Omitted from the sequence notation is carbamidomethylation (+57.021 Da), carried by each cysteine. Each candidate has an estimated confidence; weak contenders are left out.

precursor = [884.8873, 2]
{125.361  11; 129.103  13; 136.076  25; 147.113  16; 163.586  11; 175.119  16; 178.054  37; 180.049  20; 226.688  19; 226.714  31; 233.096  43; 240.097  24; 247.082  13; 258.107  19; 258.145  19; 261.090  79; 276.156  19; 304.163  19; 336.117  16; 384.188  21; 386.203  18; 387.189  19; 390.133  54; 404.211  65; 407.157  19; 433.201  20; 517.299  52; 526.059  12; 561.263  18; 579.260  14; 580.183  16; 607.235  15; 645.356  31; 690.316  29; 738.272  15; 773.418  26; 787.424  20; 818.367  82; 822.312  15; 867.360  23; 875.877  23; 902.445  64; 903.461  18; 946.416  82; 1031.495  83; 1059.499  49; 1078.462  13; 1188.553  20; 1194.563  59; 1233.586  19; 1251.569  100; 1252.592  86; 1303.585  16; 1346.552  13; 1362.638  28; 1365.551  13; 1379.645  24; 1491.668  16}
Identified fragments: 147.11 [y(1) +K], 276.16 [y(2) +E], 404.21 [y(3) +Q], 517.30 [y(4) +I], 645.36 [y(5) +Q], 773.42 [y(6) +Q], 902.45 [y(7) +E], 1031.50 [y(8) +E], 1194.56 [y(9) +Y], 1251.57 [y(10) +G], 1379.65 [y(11) +Q], 690.32 [y(11)++], 261.09 [b(2) +ME], 390.13 [b(3) +E], 738.27 [b(6) +QGY], 1365.55 [b(11)], 129.10 [y(1)-H2O], 258.15 [y(2)-H2O], 386.20 [y(3)-H2O], 387.19 [y(3)-NH3], 1233.59 [y(10)-H2O], 1362.64 [y(11)-NH3], 1491.67 [y(12)-NH3], 233.10 [a(2)], 875.88 [prec-H2O++], 240.10 [int. EQ-H2O], 258.11 [int. EQ], 136.08 [imm. Y]
Assignment: MEEQGYEEQQIQEK - near certain
Precursor error: -1.2 ppm | Explained intensity: 57% | Backbone bonds with an ion: 12 of 13 | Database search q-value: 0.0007 | Source protein: Serine/arginine repetitive matrix protein 2 (SRRM2, Q9UQ35) | Neutral mass: 1767.760 Da

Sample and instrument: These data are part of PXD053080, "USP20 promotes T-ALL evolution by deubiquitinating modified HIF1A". The sample under study is from Homo sapiens. The sample: material: cell lysate immunoprecipitate; genotype: USP20-Flag overexpression; treatment: control IgG pull-down. enzyme=trypsin. The measurements were made on Orbitrap Exploris 480. Charge deconvolution was applied to those fragments whose charge was readable.